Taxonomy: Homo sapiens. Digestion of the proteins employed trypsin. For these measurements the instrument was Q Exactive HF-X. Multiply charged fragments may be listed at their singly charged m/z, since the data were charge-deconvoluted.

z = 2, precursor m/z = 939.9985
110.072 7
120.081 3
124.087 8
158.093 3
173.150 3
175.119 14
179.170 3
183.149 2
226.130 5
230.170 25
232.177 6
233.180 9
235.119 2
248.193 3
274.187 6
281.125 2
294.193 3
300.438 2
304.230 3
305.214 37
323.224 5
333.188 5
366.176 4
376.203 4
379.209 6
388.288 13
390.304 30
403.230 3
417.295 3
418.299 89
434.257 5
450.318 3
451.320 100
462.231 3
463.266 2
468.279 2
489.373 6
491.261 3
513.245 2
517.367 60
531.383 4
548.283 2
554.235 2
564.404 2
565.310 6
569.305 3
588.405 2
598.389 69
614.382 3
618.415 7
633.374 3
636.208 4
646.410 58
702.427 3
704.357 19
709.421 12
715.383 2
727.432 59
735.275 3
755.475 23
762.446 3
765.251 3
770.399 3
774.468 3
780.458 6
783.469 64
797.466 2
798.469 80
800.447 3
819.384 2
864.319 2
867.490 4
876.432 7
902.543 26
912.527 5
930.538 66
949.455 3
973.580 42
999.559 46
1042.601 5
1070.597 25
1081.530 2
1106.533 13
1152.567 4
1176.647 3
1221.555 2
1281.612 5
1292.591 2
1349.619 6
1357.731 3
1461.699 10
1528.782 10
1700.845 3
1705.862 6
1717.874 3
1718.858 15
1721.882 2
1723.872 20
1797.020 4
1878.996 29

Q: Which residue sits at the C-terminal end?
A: Lysine (K)

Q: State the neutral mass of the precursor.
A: Neutral mass = 2 × (m/z − 1.00728) = 1877.982 Da.

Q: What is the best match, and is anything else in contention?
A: (tmtpro)-LVEHFC(triox)AEFK(tmtpro)
Conf.: probable

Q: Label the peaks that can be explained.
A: 451.320 y1 | 418.299 b1 | 798.469 y4 | 598.389 y2 | 930.538 b5 | 783.469 b4 | 517.367 b2 | 727.432 y3 | 646.410 b3 | 305.214 tag ion | 390.304 a1 | 1878.996 parent | 902.543 a5 | 755.475 a4 | 709.421 y3-H2O | 1461.699 y9 | 110.072 immonium H | 618.415 a3 | 489.373 a2 | 780.458 y4-H2O | 1281.612 b8 | 912.527 b5-H2O | 366.176 int(VEH) | 1152.567 b7 | 120.081 immonium F | 949.455 y5 | 1081.530 b6 | 513.245 int(VEHF)

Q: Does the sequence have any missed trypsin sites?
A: None.

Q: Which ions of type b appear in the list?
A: b1, b2, b3, b4, b5, b6, b7 and b8.

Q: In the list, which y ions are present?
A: y1, y2, y3, y4, y5 and y9.